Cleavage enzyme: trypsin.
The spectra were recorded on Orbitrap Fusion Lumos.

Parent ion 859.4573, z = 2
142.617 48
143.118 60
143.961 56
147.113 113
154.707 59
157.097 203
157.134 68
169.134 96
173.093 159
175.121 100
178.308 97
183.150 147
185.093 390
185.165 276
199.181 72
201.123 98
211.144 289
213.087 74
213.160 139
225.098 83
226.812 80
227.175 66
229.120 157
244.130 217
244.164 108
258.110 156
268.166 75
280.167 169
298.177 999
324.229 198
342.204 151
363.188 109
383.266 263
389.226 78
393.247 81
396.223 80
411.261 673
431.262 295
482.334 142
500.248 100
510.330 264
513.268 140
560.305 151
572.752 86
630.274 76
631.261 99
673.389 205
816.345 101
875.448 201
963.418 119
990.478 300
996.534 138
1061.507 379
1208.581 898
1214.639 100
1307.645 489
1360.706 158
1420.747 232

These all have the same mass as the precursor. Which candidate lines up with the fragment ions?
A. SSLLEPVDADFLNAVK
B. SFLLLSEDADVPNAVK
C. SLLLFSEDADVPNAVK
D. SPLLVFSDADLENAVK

Chosen: D (SPLLVFSDADLENAVK). b and y ions that find a matching peak: 2 for A, 2 for B, 3 for C and 11 for D.

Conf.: 99%
Fragment matches:
mz,ion
147.11,y1 +K
431.26,y4 +NAV
560.31,y5 +E
673.39,y6 +L
1061.51,y10
1208.58,y11 +F
1307.65,y12 +V
185.09,b2 +SP
298.18,b3 +L
411.26,b4 +L
510.33,b5 +V
280.17,b3-H2O
393.25,b4-H2O
157.10,a2
383.27,a4
482.33,a5
183.15,internal PL-CO
185.17,internal LV-CO
199.18,internal LL-CO
201.12,internal DL-CO
211.14,internal PL
213.16,internal LV
227.18,internal LL
229.12,internal DL
324.23,internal PLL